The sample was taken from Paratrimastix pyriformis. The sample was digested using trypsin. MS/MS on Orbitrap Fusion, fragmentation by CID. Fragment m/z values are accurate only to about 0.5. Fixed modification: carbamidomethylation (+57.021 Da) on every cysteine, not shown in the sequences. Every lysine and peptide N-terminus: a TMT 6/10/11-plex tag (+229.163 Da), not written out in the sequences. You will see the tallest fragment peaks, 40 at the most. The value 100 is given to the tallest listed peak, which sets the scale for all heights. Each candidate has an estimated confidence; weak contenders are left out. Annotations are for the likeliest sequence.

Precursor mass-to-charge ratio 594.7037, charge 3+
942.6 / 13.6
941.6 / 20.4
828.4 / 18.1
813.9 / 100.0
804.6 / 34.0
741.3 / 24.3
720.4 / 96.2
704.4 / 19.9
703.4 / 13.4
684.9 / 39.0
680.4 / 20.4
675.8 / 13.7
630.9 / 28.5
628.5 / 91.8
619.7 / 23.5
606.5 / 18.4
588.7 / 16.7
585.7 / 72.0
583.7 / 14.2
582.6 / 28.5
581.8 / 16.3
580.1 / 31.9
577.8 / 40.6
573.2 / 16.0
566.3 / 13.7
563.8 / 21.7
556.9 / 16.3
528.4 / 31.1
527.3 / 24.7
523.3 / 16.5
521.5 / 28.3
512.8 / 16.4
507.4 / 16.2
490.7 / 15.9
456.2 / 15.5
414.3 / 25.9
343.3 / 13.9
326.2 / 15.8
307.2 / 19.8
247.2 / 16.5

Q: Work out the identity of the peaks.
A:
307.2 b3^2
326.2 y3-NH3
343.3 y3
414.3 y4
521.5 b7^2
527.3 y5
577.8 b8^2
585.7 y11^2
588.7 prec-H2O^3
628.5 b9^2 or y6
684.9 b10^2
720.4 b11^2 or y13^2
741.3 y7
804.6 b13^2

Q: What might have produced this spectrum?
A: NLRPAFLLTLAPAR [99%]

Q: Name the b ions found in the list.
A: b3, b7, b8, b10 and b13.